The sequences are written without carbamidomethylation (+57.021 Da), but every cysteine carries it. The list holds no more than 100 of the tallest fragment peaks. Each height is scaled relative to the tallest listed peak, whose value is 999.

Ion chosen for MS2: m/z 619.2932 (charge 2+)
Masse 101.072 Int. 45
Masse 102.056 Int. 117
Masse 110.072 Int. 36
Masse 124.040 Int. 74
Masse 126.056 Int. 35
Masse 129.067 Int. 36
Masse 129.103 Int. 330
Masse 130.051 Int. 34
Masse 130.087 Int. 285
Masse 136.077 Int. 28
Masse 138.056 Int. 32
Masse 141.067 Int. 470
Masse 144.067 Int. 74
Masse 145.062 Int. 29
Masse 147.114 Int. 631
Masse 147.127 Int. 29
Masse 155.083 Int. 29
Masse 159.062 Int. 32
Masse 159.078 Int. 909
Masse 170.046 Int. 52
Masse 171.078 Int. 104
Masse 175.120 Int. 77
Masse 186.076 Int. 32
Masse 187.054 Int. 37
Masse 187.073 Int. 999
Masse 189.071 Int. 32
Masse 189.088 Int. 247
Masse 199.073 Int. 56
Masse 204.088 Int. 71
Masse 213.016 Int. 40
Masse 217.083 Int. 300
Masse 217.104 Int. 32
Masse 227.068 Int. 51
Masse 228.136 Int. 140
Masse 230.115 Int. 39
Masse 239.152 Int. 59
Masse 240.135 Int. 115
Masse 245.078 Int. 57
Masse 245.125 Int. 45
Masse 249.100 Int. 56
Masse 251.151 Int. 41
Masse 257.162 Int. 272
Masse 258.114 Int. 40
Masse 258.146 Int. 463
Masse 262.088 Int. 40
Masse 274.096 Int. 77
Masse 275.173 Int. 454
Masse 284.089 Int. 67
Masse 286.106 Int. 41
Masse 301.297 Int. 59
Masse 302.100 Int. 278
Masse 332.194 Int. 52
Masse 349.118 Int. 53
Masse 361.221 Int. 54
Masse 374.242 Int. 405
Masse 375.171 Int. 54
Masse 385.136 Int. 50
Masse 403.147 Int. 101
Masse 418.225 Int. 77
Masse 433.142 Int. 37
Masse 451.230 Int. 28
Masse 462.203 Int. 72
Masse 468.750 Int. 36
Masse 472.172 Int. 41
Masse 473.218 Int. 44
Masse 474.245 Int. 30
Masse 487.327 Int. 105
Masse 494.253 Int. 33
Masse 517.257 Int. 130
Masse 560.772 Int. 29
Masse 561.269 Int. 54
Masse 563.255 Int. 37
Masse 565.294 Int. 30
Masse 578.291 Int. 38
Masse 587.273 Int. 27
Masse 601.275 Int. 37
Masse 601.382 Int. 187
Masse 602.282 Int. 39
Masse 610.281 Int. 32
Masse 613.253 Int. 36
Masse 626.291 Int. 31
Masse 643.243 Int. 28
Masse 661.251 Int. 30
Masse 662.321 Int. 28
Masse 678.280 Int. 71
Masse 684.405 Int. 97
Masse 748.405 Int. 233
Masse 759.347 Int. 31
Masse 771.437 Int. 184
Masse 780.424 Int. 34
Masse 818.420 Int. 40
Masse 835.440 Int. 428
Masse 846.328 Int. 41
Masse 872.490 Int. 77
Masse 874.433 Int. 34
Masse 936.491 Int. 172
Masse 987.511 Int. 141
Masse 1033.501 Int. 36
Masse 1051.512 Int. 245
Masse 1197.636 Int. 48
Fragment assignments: 101.072 [immonium Q]; 102.056 [immonium E]; 129.103 [y1-H2O]; 130.087 [y1-NH3]; 147.114 [y1]; 159.078 [a2]; 171.078 [internal TS-H2O]; 187.073 [b2]; 189.088 [internal TS]; 199.073 [internal DT-H2O]; 217.083 [internal DT]; 227.068 [internal ED-H2O]; 228.136 [internal NL]; 245.078 [internal ED]; 257.162 [y2-H2O]; 258.146 [y2-NH3]; 262.088 [internal M(ox)N]; 275.173 [y2]; 284.089 [b3-H2O]; 302.100 [b3]; 349.118 [internal SM(ox)N]; 374.242 [y3]; 375.171 [internal M(ox)NL]; 385.136 [b4-H2O]; 403.147 [b4]; 418.225 [y7++]; 462.203 [internal SM(ox)NL]; 468.750 [y8++]; 472.172 [b5-H2O]; 487.327 [y4]; 517.257 [y9-H2O++]; 684.405 [y6-CH4SO]; 748.405 [y6]; 771.437 [y7-CH4SO]; 818.420 [y7-NH3]; 835.440 [y7]; 846.328 [b8-H2O]; 872.490 [y8-CH4SO]; 936.491 [y8]; 987.511 [y9-CH4SO]; 1033.501 [y9-H2O]; 1051.512 [y9]
Match: GEDTSM(ox)NLVQK (confidence 99%)
PTMs: oxidation on M6
Theoretical neutral mass: 1236.5656 Da
Explained intensity: 74%
Bond coverage: 8 of 10
Protein: Stromelysin-1 (MMP3, P08254)
Organism: Homo sapiens
Residues the ladder does not order: G1-E2, M6-N7

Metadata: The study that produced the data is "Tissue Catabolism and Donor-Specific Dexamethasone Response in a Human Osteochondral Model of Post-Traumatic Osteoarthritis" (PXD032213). Sample: Homo sapiens. The sample: material: explant culture medium; clinical group: normal (Collins grade 0-1); treatment: mechanical injury + TNF-alpha/IL-6/sIL-6R; dose: 60% strain impact; 25 ng/mL TNF-alpha + 50 ng/mL IL-6 + 250 ng/mL sIL-6R; time: pooled medium days 3-21; medium: low-glucose phenol red-free DMEM. Protease: trypsin. Spectra from Q Exactive HF-X, fragmentation method HCD.